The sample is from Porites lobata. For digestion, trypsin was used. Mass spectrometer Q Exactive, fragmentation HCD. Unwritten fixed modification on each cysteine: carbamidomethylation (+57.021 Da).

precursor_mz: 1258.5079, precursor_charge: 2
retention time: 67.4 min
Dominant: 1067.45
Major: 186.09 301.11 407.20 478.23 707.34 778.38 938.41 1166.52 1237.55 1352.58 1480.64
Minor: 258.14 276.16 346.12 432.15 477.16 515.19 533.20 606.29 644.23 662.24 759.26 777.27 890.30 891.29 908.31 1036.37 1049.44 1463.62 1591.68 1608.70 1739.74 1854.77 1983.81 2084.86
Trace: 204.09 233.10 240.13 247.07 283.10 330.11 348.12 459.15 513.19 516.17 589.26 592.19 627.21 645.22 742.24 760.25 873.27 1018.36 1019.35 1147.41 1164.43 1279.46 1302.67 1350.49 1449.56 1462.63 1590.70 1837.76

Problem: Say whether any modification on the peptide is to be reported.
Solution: No reportable modification.

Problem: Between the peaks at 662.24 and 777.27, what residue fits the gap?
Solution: A gap of 115.03 fits aspartate (D), residue mass 115.03.

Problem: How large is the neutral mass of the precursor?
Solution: It is 2515.001 Da, since (m/z − 1.00728) × 2 gives that value.

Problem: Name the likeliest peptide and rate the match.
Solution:
1. NADMTEDMQQDAVECATQAMEK, probability 0.99

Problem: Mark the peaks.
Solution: 186.09 b(2); 233.10 int(MT); 247.07 int(DM); 258.14 y(2)-18; 276.16 y(2); 283.10 b(3)-18; 301.11 b(3); 330.11 int(DMT-18); 346.12 int(TED); 348.12 int(DMT); 407.20 y(3); 432.15 b(4); 477.16 int(DMTE); 478.23 y(4); 515.19 b(5)-18; 516.17 b(5)-17; 533.20 b(5); 589.26 y(5)-17; 606.29 y(5); 644.23 b(6)-18; 645.22 b(6)-17; 662.24 b(6); 707.34 y(6); 759.26 b(7)-18; 760.25 b(7)-17; 777.27 b(7); 778.38 y(7); 890.30 b(8)-18; 891.29 b(8)-17; 908.31 b(8); 938.41 y(8); 1018.36 b(9)-18; 1019.35 b(9)-17; 1036.37 b(9); 1049.44 y(9)-18; 1067.45 y(9); 1147.41 b(10)-17; 1164.43 b(10); 1166.52 y(10); 1237.55 y(11); 1279.46 b(11); 1350.49 b(12); 1352.58 y(12); 1449.56 b(13); 1462.63 y(13)-18; 1463.62 y(13)-17; 1480.64 y(13); 1590.70 y(14)-18; 1591.68 y(14)-17; 1608.70 y(14); 1739.74 y(15); 1837.76 y(16)-17; 1854.77 y(16); 1983.81 y(17); 2084.86 y(18)

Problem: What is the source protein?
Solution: Dynein light chain (PLOB_00011397, A0ABN8NDH4), residues 111 to 132.